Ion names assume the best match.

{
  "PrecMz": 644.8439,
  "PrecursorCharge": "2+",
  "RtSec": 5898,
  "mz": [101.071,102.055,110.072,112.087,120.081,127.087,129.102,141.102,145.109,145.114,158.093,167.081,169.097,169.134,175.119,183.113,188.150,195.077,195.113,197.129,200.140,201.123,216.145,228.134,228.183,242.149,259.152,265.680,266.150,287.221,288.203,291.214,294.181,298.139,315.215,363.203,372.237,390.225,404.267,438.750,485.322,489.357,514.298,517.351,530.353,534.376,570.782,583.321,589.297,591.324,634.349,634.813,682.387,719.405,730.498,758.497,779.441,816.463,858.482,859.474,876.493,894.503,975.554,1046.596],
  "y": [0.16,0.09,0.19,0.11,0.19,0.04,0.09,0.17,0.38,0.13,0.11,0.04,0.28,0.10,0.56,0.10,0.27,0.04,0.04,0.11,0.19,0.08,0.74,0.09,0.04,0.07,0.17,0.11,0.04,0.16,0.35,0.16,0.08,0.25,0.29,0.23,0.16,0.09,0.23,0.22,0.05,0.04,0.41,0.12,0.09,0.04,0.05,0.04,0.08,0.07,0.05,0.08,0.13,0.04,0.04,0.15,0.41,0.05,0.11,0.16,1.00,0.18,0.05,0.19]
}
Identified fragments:
* 175.119 = y1
* 288.203 = y2
* 514.298 = y4
* 216.145 = b1
* 315.215 = b2
* 158.093 = y1-NH3
* 583.321 = y5-H3PO4
* 682.387 = y6-H3PO4
* 779.441 = y7-H3PO4
* 390.225 = y7-H3PO4++
* 876.493 = y8-H3PO4
* 438.750 = y8-H3PO4++
* 188.150 = a1
* 287.221 = a2
* 169.134 = internal-VP-CO
* 195.113 = internal-PP
* 197.129 = internal-VP
* 294.181 = internal-VPP
* 102.055 = imm. E
* 112.087 = imm. R-NH3
* 145.109 = cleaved tag
Likeliest peptide: [iTRAQ4plex]-AVPPVS[Phospho]PELR - 99%
Mods: an iTRAQ 4-plex tag on the N-terminus and phosphorylation on S6
Chemical formula: C52[13C]3H94N14[15N]O18P
Monoisotopic mass: 1287.6710 Da
Precursor error: +1.8 ppm
Explained intensity: 54%
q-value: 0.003
Protein match: Chromosome alignment-maintaining phosphoprotein 1 (Champ1, Q8K327)
Protein's organism: Mus musculus
Measured neutral mass: 1287.673 Da
Order not fixed by the main ion series: P3-S6, P7-E8

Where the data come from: The sample material stems from Mus musculus. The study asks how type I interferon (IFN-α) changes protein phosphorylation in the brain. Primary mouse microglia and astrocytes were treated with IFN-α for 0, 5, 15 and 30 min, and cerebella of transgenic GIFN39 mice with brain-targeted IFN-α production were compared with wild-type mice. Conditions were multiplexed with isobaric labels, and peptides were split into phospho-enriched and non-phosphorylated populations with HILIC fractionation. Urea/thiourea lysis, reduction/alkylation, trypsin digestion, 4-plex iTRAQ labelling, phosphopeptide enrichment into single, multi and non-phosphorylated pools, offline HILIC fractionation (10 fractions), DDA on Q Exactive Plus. Experimental condition: material: primary astrocytes; extract: singly phosphorylated peptides; fraction: 2. Enzymatic digestion was performed using trypsin.